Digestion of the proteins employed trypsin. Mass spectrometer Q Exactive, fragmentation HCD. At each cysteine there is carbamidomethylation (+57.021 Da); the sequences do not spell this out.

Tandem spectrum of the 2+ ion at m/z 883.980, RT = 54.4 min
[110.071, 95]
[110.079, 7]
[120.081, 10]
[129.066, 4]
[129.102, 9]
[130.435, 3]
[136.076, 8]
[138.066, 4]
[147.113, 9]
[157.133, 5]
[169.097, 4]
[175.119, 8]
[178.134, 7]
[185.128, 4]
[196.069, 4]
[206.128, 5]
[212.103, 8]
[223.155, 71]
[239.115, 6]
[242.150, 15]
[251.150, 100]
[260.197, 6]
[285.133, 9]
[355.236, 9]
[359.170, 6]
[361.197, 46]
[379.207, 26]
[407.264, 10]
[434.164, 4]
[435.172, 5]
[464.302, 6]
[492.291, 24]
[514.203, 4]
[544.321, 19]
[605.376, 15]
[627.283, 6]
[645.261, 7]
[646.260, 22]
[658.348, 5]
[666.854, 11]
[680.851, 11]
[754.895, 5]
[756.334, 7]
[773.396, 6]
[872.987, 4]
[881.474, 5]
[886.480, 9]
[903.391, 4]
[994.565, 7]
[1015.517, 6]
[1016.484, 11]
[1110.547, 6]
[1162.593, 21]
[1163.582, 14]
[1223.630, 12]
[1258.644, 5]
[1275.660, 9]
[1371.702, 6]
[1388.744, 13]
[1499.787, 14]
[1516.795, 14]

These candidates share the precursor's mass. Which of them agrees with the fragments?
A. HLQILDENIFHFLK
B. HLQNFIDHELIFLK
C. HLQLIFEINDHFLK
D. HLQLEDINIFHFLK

HLQLIFEINDHFLK, labeled C. Compare the matched b and y ions: 14 for A, 8 for B, 19 for C and 12 for D.

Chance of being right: 99%
Ion assignments: 110.071 is imm(H), 120.081 is imm(F), 129.102 is y1-H2O, 147.113 is y1, 223.155 is a2, 242.150 is LQ internal, 251.150 is b2, 260.197 is y2, 285.133 is HF internal, 355.236 is LQL internal, 361.197 is b3-H2O, 379.207 is b3, 407.264 is y3, 492.291 is b4, 514.203 is NDHF internal, 544.321 is y4, 605.376 is b5, 680.851 is b11^2, 773.396 is y6, 881.474 is b7, 886.480 is y7, 994.565 is b8, 1015.517 is y8, 1162.593 is y9, 1223.630 is b10, 1258.644 is y10-NH3, 1275.660 is y10, 1388.744 is y11, 1499.787 is y12-NH3, 1516.795 is y12